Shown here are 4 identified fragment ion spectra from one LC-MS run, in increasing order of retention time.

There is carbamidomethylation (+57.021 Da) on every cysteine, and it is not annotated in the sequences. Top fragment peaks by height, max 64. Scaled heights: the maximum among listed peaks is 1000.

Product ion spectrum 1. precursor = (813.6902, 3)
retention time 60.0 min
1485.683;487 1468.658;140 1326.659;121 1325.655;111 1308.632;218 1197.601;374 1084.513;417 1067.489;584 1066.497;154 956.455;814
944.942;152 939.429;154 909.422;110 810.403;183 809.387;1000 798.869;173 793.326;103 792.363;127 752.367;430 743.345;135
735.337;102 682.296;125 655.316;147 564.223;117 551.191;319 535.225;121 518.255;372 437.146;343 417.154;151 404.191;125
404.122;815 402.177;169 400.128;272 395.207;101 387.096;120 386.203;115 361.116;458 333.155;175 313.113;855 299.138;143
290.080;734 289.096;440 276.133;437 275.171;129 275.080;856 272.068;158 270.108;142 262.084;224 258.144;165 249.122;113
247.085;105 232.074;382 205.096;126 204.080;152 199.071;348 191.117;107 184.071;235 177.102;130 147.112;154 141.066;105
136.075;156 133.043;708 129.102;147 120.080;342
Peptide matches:
  [+43.0058]-ACEFAGFQCQIQFGPHNEQK, confident
Source protein: Talin-1 (TLN1, Q9Y490); Taxon: Homo sapiens
Peak labels:
809.387  y7
275.080  b2
404.122  b3
956.455  y8
290.080  CE internal
133.043  Imm-C(cam)
1067.489  y9-NH3
1485.683  y12
289.096  QC internal
276.133  FQ internal
752.367  y6
1084.513  y9
1197.601  y10
518.255  y4
437.146  CEF internal
120.080  Imm-F
551.191  b4
262.084  CE-CO internal
1308.632  y11-NH3
333.155  GFQ internal
798.869  y13-NH3 2+
402.177  CQI internal
258.144  y2-NH3
272.068  CE-H2O internal
147.112  y1
1066.497  y9-H2O
939.429  y8-NH3
944.942  y16 2+
417.154  QCQ internal
655.316  y5
129.102  y1-H2O
1468.658  y12-NH3
743.345  y12 2+
177.102  GF-CO internal
275.171  y2
792.363  y7-NH3
205.096  GF internal
404.191  AGFQ internal
1326.659  y11 13C
564.223  FQCQ internal
386.203  y3-H2O
1325.655  y11
909.422  y15 2+
247.085  a2
735.337  y6-NH3

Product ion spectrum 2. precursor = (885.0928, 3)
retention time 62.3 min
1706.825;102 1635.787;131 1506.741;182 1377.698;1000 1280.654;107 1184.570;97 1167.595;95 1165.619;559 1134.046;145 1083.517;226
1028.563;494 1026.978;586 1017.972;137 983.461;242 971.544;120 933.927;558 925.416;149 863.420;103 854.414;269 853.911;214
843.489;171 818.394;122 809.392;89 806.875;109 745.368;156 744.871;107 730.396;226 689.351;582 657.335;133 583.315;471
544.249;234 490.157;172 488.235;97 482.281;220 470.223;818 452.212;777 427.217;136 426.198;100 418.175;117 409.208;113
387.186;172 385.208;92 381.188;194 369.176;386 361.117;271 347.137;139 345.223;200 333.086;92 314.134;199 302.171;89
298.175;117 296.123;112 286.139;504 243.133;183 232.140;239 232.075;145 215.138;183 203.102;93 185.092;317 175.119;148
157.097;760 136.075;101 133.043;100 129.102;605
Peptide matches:
  [+43.0058]-LETTLSVCAEEPDHGQLFTHLGR, confident
Source protein: TNFAIP3-interacting protein 1 (TNIP1, Q15025); Taxon: Homo sapiens
Peak labels:
1377.698  y12
470.223  b4-H2O
157.097  b1
129.102  a1
1026.978  y18 2+
689.351  y12 2+
1165.619  y10
933.927  y16 2+
286.139  b2
1028.563  y9
583.315  y10 2+
369.176  b3-H2O
185.092  TT-H2O internal
361.117  CAE internal
854.414  y15 2+ 13C
983.461  y17 2+
232.140  y2
730.396  y6
1083.517  y19 2+
482.281  y4
853.911  y15 2+
345.223  y3
215.138  TL internal
1506.741  y13
387.186  b3
490.157  CAEE internal
843.489  y7
745.368  y13-NH3 2+
925.416  y16-NH3 2+
175.119  y1
1134.046  y20 2+
232.075  CA internal
347.137  SVC internal
1017.972  y18-H2O 2+
1635.787  y14
818.394  y14 2+
971.544  y8
418.175  SVCA internal
1280.654  y11
744.871  y13-H2O 2+
1706.825  y15
133.043  Imm-C(cam)
488.235  b4
1184.570  y21 2+
203.102  TT internal
809.392  y14-H2O 2+
302.171  TLS internal

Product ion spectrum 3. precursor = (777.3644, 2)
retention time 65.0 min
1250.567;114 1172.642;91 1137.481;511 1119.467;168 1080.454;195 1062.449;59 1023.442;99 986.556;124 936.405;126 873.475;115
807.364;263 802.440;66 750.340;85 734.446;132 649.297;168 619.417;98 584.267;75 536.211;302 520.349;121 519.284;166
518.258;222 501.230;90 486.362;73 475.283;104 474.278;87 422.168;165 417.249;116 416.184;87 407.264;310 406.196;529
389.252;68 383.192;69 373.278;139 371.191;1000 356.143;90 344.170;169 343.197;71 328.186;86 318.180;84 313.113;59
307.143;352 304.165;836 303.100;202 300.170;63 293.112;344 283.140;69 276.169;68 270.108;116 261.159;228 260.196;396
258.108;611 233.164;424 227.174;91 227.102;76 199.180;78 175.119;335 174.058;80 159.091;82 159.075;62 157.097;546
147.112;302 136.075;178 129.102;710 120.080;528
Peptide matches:
  [+43.0058]-IFLGGSEGTLNDCK, confident
Source protein: E3 ubiquitin-protein ligase UHRF2 (UHRF2, Q96PU4); Taxon: Homo sapiens
Peak labels:
304.165  b2
129.102  a1
157.097  b1
120.080  Imm-F
1137.481  y11
233.164  FL-CO internal
307.143  y2
536.211  y4
147.112  y1
807.364  y7
261.159  FL internal
1080.454  y10
649.297  y5
1119.467  y11-H2O
422.168  y3
936.405  y8
417.249  b3
1250.567  y12
1023.442  y9
750.340  y6
318.180  FLG internal
389.252  a3
276.169  a2
159.075  GT internal
1062.449  y10-H2O

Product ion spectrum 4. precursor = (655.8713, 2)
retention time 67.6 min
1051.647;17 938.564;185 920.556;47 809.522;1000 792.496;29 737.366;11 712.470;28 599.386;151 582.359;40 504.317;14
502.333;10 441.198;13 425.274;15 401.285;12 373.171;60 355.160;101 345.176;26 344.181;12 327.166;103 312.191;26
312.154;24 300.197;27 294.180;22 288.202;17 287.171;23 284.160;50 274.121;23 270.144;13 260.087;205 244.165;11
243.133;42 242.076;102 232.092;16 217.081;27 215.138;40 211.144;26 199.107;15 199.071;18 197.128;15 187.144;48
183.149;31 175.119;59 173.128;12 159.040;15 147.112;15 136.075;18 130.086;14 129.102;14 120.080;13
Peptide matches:
  [+43.0058]-DTLEPLPTILR, confident
Source protein: RAS protein activator like-3 (RASAL3, Q86YV0); Taxon: Homo sapiens
Peak labels:
809.522  y7
260.087  b2
938.564  y8
599.386  y5
242.076  b2-H2O
355.160  b3-H2O
373.171  b3
175.119  y1
187.144  TL-CO internal
920.556  y8-H2O
243.133  LE internal
582.359  y5-NH3
215.138  TL internal
183.149  PL-CO internal
792.496  y7-NH3
712.470  y6
300.197  y5 2+
312.191  LPT internal
211.144  PL internal
345.176  a3
294.180  LPT-H2O internal
1051.647  y9
288.202  y2
232.092  a2
197.128  TL-H2O internal
425.274  LPTI internal
159.040  b1
199.107  PT internal
344.181  TLE internal
401.285  y3
502.333  y4

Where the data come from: Sample organism: Homo sapiens. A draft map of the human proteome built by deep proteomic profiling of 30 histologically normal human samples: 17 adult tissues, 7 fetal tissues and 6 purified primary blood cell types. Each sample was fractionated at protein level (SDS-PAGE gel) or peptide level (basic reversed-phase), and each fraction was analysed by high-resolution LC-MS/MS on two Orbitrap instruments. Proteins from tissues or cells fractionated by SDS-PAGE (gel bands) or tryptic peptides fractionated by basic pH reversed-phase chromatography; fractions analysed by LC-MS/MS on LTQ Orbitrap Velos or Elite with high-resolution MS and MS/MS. Conditions of this sample: clinical group: histologically normal; time: adult; material: CD4+ T cells; extract: basic reversed-phase peptide fractionation; method: basic reversed-phase fractionation, LTQ Orbitrap Elite; fraction: 24. The proteins underwent trypsin digestion. Which fragmentation method? HCD.